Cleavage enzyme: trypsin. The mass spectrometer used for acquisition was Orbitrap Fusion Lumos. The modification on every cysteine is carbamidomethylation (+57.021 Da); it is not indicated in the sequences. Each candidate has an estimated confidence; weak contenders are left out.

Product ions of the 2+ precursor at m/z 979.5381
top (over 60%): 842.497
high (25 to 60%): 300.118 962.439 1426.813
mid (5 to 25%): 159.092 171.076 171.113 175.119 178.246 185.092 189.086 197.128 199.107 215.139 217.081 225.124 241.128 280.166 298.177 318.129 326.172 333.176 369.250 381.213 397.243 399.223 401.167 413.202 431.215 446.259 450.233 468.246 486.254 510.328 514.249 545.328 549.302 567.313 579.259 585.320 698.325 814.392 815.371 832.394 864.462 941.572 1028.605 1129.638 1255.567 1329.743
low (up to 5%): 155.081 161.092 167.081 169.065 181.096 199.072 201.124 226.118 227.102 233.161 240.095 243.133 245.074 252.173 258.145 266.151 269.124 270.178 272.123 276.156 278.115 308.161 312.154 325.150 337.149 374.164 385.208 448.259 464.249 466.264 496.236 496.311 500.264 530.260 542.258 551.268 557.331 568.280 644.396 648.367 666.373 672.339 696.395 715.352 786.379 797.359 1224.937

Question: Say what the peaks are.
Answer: 842.497 (y8), 300.118 (b3-H2O), 1426.813 (y14), 446.259 (y4), 397.243 (int. VPTV), 1129.638 (y11), 298.177 (int. PSL), 318.129 (b3), 280.166 (int. PSL-H2O), 545.328 (y5), 171.076 (b2-H2O), 399.223 (int. LTPS), 585.320 (int. PSLTSV), 189.086 (b2), 215.139 (int. LT), 217.081 (int. SE), 185.092 (int. PS), 413.202 (b4-H2O), 1028.605 (y10), 1329.743 (y13), 369.250 (int. VVLG), 333.176 (y3), 431.215 (b4), 510.328 (int. PTVVL), 486.254 (int. PSLTS), 197.128 (int. VP), 941.572 (y9), 514.249 (b5-H2O), 171.113 (int. LG), 225.124 (int. EL-H2O), 199.107 (int. TP), 698.325 (b7-H2O), 243.133 (int. EL), 161.092 (a2), 199.072 (int. SE-H2O), 167.081 (int. PS-H2O), 385.208 (int. TSVP), 644.396 (y6), 270.178 (int. VLG), 258.145 (y2-H2O), 201.124 (int. SL), 181.096 (int. TP-H2O), 276.156 (y2)

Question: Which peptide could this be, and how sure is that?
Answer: TSELTPSLTSVPTVVLGEK - 0.99

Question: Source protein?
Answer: Gamma-interferon-inducible lysosomal thiol reductase (g.10954, A0A1B6ENP9, Cuerna arida), residues 215 to 233.

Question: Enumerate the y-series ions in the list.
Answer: y2, y3, y4, y5, y6, y8, y9, y10, y11, y13 and y14.

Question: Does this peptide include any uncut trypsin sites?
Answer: No, none.

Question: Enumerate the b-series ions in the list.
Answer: b2, b3 and b4.